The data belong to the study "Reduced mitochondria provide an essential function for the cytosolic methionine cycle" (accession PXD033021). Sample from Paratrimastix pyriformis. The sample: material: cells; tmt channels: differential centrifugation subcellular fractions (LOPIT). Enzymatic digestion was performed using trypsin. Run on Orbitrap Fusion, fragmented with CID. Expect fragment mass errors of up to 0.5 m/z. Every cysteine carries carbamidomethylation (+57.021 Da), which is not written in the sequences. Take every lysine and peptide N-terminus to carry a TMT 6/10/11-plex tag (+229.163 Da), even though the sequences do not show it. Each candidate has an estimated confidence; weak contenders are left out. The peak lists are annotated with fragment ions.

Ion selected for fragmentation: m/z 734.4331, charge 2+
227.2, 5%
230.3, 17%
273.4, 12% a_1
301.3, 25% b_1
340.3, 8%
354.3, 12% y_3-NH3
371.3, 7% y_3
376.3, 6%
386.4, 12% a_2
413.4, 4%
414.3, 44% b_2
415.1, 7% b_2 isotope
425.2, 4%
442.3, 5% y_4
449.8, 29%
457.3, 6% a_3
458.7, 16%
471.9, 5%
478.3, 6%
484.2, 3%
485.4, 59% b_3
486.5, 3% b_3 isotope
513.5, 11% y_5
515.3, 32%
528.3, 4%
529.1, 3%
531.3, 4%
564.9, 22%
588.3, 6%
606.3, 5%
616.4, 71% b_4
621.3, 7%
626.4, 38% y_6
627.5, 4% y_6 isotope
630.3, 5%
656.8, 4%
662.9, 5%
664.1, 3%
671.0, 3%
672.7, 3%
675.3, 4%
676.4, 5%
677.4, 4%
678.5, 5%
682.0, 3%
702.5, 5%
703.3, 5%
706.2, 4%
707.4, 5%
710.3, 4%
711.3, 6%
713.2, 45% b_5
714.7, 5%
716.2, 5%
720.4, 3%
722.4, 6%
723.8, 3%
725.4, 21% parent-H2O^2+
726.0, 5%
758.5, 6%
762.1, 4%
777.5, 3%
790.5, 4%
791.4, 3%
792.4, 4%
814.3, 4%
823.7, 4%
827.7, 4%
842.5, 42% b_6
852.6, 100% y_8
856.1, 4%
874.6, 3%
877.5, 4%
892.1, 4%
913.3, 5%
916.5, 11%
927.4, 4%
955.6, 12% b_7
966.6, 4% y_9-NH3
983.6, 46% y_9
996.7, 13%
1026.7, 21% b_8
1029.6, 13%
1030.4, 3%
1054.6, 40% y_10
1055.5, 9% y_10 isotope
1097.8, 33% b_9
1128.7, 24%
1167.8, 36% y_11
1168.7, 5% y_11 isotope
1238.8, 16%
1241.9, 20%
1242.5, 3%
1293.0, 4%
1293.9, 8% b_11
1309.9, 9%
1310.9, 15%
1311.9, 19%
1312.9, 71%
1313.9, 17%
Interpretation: ALAMPELAAPVR, firm
Mods: only the fixed ones; Elemental formula: C63[13C]4H115N16[15N]O17S; Calculated monoisotopic mass: 1466.8482 Da; Backbone bonds with an ion: 10 of 11; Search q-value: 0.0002; Residues whose order the peaks leave open: P10-V11